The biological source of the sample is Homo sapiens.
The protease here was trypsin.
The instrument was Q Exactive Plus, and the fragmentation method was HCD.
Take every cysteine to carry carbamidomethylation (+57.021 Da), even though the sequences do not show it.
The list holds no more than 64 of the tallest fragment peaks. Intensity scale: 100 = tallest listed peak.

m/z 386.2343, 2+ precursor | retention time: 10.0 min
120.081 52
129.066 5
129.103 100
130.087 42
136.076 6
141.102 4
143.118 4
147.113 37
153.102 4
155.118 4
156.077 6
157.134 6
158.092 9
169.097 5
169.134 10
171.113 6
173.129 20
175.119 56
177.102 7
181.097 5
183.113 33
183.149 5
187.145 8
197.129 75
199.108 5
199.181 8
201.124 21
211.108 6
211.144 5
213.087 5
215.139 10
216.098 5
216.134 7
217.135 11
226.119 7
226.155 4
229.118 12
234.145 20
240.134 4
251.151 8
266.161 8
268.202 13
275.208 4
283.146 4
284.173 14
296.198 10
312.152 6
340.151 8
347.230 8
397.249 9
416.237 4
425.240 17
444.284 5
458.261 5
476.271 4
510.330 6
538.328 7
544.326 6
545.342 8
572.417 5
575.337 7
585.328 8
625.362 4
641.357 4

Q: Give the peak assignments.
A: {"147.113": "y1", "234.145": "y2", "347.230": "y3", "476.271": "y4", "575.337": "y5", "197.129": "b2", "296.198": "b3", "425.240": "b4", "538.328": "b5", "625.362": "b6", "129.103": "y1-H2O", "130.087": "y1-NH3", "216.134": "y2-H2O", "458.261": "y4-H2O", "169.134": "a2", "268.202": "a3", "397.249": "a4", "510.330": "a5"}

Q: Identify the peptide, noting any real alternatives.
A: PVVELSK
Match probability: 95%
Could also be: n/a